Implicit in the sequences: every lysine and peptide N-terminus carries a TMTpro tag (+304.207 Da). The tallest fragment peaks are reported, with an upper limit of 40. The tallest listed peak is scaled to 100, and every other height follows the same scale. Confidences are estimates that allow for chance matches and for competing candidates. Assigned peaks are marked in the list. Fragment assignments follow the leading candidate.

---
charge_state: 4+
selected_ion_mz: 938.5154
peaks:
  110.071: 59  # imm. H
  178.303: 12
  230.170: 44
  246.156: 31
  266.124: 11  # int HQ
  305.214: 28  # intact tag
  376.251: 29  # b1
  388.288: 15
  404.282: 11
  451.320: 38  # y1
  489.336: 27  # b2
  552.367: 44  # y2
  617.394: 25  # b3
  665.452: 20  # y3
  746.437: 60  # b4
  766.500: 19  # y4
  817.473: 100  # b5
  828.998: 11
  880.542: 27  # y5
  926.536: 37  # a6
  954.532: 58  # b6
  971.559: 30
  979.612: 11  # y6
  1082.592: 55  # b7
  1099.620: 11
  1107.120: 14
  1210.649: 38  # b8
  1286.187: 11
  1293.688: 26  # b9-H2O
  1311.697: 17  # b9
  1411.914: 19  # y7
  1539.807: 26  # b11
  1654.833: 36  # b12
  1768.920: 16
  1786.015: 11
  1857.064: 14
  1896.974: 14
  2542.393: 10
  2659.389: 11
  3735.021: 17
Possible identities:
1) ALQEAHQQTLDDLQAEEDKVNTLTK	high
Molecular formula: C143[13C]21H271N37[15N]6O55 | Monoisotopic mass: 3750.0257 Da | Cleavages seen: 18 of 24 | Precursor neutral mass: 3750.032 Da

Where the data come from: The sample material stems from Mus musculus. Recorded for this sample: strain: C57BL/6J; genotype: wild type; mixed in run: ages 6, 15, 24 and 30 months. Enzyme used for proteolysis: trypsin. The measurements were made on Orbitrap Fusion Lumos.